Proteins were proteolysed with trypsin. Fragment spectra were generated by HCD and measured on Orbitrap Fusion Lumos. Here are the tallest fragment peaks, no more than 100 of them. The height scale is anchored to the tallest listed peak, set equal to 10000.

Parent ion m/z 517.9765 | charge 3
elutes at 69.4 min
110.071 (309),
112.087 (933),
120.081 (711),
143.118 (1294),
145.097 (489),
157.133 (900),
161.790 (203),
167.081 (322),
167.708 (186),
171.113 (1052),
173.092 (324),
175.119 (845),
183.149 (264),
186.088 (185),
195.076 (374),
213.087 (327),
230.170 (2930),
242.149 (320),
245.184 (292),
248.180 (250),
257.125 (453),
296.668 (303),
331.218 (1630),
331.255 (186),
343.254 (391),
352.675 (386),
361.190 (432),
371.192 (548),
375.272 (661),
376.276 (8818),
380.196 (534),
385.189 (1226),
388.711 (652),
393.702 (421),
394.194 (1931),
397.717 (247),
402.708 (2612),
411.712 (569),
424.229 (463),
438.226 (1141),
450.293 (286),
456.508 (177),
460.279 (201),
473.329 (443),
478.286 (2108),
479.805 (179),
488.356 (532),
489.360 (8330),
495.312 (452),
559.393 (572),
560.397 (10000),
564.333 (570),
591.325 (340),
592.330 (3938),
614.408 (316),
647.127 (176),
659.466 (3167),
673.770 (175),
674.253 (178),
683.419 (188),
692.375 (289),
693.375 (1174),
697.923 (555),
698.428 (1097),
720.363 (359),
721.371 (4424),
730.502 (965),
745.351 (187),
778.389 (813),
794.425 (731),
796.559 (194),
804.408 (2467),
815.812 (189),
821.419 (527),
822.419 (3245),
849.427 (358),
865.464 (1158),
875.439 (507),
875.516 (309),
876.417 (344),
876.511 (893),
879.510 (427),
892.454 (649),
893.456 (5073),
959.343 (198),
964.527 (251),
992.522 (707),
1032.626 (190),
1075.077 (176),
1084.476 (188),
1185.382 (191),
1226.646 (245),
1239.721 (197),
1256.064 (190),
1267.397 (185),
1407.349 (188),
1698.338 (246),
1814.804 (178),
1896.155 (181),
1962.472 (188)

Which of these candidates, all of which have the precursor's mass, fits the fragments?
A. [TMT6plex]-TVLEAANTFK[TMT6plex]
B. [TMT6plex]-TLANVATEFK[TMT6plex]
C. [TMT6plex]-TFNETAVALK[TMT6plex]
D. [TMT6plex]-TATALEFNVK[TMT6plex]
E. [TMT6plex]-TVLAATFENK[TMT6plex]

It's C: [TMT6plex]-TFNETAVALK[TMT6plex]. How many b and y ions match? 2 for A, 2 for B, 13 for C, 3 for D and 3 for E.

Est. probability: 99%
Annotated peaks:
y1+	376.276
y2+	489.360
y2++	245.184
y3+	560.397
y4+	659.466
y5+	730.502
b1+	331.218
b2+	478.286
b3+	592.330
b4+	721.371
b5+	822.419
b6+	893.456
b7+	992.522
b2-H2O+	460.279
b5-H2O+	804.408
b6-H2O+	875.439
a2+	450.293
a3+	564.333
a4+	693.375
a5+	794.425
a6+	865.464
a7+	964.527
int(AV-CO)	143.118
int(TA-CO)	145.097
int(AV)	171.113
int(TA)	173.092
int(AVA)	242.149
F immonium	120.081
intact tag	230.170